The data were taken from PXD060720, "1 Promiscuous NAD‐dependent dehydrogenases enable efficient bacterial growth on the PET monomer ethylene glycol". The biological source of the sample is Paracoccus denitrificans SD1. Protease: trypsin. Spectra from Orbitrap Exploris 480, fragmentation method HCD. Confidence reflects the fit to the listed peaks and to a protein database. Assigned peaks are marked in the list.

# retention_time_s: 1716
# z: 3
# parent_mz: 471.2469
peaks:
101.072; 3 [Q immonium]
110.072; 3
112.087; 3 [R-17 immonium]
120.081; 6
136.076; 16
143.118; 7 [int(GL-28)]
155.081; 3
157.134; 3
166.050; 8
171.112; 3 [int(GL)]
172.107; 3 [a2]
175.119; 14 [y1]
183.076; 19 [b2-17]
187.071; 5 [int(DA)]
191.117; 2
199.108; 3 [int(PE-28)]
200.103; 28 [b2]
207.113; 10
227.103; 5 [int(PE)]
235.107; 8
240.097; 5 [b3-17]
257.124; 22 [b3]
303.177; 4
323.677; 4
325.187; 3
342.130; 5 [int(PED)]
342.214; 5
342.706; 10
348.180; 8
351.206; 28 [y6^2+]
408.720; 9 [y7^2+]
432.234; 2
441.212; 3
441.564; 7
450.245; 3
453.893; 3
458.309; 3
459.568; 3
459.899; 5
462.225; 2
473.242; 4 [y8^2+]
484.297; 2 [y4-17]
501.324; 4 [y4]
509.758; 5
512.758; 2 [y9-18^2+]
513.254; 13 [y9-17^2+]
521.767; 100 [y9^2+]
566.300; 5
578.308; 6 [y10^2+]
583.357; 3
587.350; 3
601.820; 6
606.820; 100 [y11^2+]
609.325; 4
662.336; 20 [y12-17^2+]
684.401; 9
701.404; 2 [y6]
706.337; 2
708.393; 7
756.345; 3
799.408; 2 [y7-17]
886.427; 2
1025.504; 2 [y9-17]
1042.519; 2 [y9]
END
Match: AQGLPEDAEGLRR (high, 99%)
Modifications: none
Error: -1.9 ppm
Intensity explained: 71%
Bonds covered: 8 of 12
Protein's organism: Paracoccus denitrificans